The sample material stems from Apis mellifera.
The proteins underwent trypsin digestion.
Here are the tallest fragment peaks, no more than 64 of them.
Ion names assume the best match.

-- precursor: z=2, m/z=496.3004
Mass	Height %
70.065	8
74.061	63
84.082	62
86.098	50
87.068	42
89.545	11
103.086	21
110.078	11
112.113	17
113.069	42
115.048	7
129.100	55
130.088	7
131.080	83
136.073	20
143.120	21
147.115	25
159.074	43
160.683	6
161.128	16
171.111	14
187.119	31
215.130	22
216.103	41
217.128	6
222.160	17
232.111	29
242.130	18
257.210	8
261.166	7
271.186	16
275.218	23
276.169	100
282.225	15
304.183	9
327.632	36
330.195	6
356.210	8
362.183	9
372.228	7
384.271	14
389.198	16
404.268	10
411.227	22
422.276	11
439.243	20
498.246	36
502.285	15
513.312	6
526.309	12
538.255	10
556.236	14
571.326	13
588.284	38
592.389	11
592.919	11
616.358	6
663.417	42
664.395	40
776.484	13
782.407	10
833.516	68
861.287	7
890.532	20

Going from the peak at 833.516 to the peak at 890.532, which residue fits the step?
Observed difference: 57.016. Matching residue: glycine (G). Residue mass: 57.021.

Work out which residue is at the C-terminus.
It is lysine (K).

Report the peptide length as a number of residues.
A total of 10 residues.

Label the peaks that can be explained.
147.115 y1, 275.218 y2, 422.276 y3, 592.389 y5, 663.417 y6, 776.484 y7, 833.516 y8, 890.532 y9, 159.074 b2, 216.103 b3, 129.100 y1-H2O, 130.088 y1-NH3, 404.268 y3-H2O, 439.243 b6-H2O, 74.061 a1, 131.080 a2, 84.082 immonium K-NH3, 86.098 immonium L/I

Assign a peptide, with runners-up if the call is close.
  TGGIAGLFKK, 99%

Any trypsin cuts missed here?
missed=1; after K9.

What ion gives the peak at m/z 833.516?
m/z 833.516 is due to y8, that is, the last 8 residues (GIAGLFKK), charge 1+.

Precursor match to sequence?
The m/z should be 496.3004 in theory, so the error is 0.0 ppm.

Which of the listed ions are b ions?
b2 and b3.